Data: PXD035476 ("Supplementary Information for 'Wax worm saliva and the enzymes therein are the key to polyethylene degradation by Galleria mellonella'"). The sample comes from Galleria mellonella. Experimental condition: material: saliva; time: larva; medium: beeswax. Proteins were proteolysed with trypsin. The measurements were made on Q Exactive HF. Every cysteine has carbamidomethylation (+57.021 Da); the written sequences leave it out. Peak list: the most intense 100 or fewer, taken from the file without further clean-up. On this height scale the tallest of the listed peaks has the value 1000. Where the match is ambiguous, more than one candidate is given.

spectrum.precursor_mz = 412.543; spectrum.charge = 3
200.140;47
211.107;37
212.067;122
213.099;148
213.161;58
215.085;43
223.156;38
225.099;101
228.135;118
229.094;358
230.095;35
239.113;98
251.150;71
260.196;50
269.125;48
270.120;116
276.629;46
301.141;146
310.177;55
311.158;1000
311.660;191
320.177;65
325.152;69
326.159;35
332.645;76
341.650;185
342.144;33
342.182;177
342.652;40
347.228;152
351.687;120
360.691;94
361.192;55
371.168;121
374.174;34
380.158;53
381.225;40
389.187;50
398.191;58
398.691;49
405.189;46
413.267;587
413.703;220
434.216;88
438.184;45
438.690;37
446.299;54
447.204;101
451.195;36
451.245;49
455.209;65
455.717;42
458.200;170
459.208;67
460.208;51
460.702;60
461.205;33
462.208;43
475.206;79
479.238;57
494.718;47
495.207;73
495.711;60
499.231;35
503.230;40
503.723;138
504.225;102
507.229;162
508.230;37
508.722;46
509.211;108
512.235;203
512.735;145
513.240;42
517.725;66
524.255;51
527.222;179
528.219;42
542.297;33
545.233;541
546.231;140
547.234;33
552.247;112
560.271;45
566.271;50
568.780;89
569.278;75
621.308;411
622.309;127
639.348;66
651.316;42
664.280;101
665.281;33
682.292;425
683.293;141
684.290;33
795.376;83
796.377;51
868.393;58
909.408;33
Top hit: VINNLHSSTGGH - 99%
Mods: none
Molecular formula: C51H82N18O18
Calculated monoisotopic mass: 1234.6054 Da
Intensity explained: 35%
Bond coverage: 10 of 11
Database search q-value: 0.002
Protein match: Apolipophorin isoform X1 (LOC113521068, A0A6J1X726)
Protein's organism: Galleria mellonella
Precursor neutral mass: 1234.607 Da
Residues whose order the peaks leave open: G11-H12
Peak labels: [(545.233, "y_6"), (682.292, "y_7"), (512.235, "y_10++"), (341.650, "y_7++"), (527.222, "y_6-H2O"), (458.200, "y_5"), (213.099, "y_2"), (512.735, "y_10++ iso1"), (683.293, "y_7 iso1"), (503.723, "y_10-NH3++"), (371.168, "y_4"), (270.120, "y_3"), (504.225, "y_10-NH3++ iso1"), (664.280, "y_7-H2O"), (568.780, "y_11++"), (795.376, "y_8"), (332.645, "y_7-H2O++"), (569.278, "y_11++ iso1"), (459.208, "y_5 iso1"), (455.209, "y_9++"), (398.191, "y_8++"), (213.161, "b_2"), (479.238, "int(NNLH)"), (310.177, "b_3-NH3"), (796.377, "y_8 iso1"), (389.187, "y_8-H2O++"), (398.691, "y_8++ iso1"), (513.240, "y_10++ iso2"), (503.230, "y_10-H2O++"), (665.281, "y_7-H2O iso1"), (684.290, "y_7 iso2")]